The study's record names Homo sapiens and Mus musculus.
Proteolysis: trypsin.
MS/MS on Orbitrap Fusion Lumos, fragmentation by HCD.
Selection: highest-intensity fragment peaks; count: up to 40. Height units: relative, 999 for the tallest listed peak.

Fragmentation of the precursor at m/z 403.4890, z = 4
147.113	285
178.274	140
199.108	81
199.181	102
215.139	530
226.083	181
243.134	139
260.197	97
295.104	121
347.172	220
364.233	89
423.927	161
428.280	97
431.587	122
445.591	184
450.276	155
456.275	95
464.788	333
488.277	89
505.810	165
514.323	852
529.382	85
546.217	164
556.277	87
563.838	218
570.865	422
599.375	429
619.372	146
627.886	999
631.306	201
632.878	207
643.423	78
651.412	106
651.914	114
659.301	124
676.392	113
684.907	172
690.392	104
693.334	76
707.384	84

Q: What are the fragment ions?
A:
ion	m/z
y1 +K	147.113
y2 +L	260.197
y4 +LR	529.382
y5 +N	643.423
y7++ +RE	464.788
y8++ +V	514.323
y9++ +L	570.865
y10++ +G	599.375
y11++ +G	627.886
y12++ +N	684.907
b2 +LE	243.134
y7-NH3++	456.275
y8-NH3++	505.810
y11-NH3++	619.372
y12-NH3++	676.392
a2	215.139

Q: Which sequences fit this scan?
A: LENGGLVRENLRLK, 0.99

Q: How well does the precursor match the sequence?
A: The error is +0.3 ppm relative to the theoretical m/z of 403.4889.

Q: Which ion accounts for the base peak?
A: Peak at m/z 627.886, assigned y11++: the last 11 residues (GGLVRENLRLK), charge 2+.